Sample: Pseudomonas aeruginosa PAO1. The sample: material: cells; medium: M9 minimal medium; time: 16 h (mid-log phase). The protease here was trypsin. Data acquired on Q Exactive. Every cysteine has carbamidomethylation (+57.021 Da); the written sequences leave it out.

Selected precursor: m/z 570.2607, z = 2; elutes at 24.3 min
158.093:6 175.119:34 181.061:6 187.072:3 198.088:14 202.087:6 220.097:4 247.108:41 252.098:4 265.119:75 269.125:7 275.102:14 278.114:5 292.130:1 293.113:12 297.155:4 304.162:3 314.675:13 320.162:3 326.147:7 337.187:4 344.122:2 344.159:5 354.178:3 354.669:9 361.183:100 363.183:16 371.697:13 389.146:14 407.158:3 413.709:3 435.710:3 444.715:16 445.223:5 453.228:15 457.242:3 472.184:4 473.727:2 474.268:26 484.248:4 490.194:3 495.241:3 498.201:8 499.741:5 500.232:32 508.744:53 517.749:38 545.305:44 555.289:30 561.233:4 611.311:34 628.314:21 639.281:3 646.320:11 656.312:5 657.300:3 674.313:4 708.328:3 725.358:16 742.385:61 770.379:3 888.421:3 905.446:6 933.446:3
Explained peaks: 158.09 [y1-NH3], 175.12 [y1], 275.10 [b2-NH3], 292.13 [b2], 304.16 [y2], 344.16 [y3-NH3], 361.18 [y3], 389.15 [b3-H2O], 407.16 [b3]
Sequence: YQDFQPGER [85%]
Molecular formula: C50H70N14O17
Calculated mass: 1138.5043 Da
Mass error: +2.2 ppm
Matched intensity: 20%
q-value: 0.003
Measured neutral mass: 1138.507 Da